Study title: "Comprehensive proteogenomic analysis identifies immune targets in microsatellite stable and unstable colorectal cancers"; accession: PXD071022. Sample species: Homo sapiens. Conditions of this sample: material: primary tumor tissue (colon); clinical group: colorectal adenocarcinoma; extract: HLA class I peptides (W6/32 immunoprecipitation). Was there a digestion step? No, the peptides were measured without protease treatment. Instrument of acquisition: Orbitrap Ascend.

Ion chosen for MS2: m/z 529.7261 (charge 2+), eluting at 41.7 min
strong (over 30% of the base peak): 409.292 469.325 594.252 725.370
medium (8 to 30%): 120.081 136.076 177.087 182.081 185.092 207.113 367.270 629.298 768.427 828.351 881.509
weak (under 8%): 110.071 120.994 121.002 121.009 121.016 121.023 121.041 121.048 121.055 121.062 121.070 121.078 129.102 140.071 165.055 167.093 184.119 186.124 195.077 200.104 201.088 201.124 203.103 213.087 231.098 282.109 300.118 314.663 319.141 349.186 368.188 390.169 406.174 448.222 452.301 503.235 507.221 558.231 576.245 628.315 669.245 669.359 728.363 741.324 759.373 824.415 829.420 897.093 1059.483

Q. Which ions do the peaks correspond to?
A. 182.081 [y1+ +Y] | 319.141 [y2+ +H] | 406.174 [y3+ +S] | 507.221 [y4+ +T] | 594.252 [y5+ +S] | 741.324 [y6+ +F] | 828.351 [y7+ +S] | 231.098 [b2+ +ET] | 576.245 [y5-H2O+] | 213.087 [b2-H2O+] | 300.118 [b3-H2O+] | 203.103 [a2+] | 110.071 [imm(H)] | 120.081 [imm(F)] | 136.076 [imm(Y)]

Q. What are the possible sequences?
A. ETSFSTSHY
Est. probability: 99%

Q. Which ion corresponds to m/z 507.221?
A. Ion y4+ is the peak at m/z 507.221: the last 4 residues (TSHY), charge 1+.

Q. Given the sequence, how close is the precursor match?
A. The m/z should be 529.7249 in theory, so the error is +2.3 ppm.